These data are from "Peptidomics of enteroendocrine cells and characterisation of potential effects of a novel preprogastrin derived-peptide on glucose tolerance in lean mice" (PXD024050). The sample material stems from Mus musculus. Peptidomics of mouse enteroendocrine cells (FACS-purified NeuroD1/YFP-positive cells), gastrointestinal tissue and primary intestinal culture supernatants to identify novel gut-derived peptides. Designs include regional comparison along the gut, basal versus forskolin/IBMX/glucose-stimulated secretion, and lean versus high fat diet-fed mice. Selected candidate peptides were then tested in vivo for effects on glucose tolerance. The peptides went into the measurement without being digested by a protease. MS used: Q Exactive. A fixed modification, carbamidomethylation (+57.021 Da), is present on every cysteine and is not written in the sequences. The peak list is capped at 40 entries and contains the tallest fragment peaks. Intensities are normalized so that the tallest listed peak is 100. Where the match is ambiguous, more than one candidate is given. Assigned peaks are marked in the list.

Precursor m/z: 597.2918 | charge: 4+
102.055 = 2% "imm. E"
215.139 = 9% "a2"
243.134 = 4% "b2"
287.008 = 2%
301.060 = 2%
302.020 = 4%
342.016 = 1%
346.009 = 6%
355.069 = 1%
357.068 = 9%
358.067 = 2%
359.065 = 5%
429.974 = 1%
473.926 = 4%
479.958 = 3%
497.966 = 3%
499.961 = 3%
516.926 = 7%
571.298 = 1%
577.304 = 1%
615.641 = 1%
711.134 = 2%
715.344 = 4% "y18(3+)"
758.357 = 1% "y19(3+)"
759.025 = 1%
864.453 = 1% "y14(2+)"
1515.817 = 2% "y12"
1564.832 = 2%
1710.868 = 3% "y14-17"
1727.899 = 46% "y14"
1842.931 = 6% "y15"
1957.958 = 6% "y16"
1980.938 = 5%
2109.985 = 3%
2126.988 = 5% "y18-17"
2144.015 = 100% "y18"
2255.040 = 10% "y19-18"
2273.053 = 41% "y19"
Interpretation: LEGEDDPDRSMKLSFRTRAY [high, 90%]
Modifications: none
Molecular formula: C101H160N30O35S
Error: -0.1 ppm
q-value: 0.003
Source protein: Chromogranin-A (Chga, P26339)
Protein positions: 374-393
Taxon: Mus musculus
Observed mass: 2385.138 Da